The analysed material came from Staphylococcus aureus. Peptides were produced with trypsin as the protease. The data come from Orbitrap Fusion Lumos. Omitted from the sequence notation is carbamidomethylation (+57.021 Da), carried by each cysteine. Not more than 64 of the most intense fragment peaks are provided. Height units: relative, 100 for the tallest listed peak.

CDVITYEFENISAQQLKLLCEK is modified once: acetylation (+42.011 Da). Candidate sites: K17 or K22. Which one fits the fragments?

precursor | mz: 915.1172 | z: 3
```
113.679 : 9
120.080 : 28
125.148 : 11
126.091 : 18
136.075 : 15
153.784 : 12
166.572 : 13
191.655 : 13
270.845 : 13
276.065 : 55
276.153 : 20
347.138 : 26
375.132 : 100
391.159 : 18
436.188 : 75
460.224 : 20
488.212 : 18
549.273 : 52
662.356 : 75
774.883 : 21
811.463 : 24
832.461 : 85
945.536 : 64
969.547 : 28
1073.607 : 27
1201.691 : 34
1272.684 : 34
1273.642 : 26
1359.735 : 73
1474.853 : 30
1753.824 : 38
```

On the basis of y3 at 436.188, y4 at 549.273 and y5 at 662.356, the site that fits is K17, not K22. The modification resides on K17; written in full, CDVITYEFENISAQQLK[+42.0106]LLCEK.

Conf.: good
Fragment assignments: 276.153: y2, 436.188: y3, 549.273: y4, 662.356: y5, 832.461: y6, 945.536: y7, 1073.607: y8, 1272.684: y10, 1359.735: y11, 276.065: b2, 375.132: b3, 488.212: b4, 347.138: a3, 460.224: a4, 391.159: internal FEN, 120.080: Imm-F, 126.091: Imm-K(ac)-NH3, 136.075: Imm-Y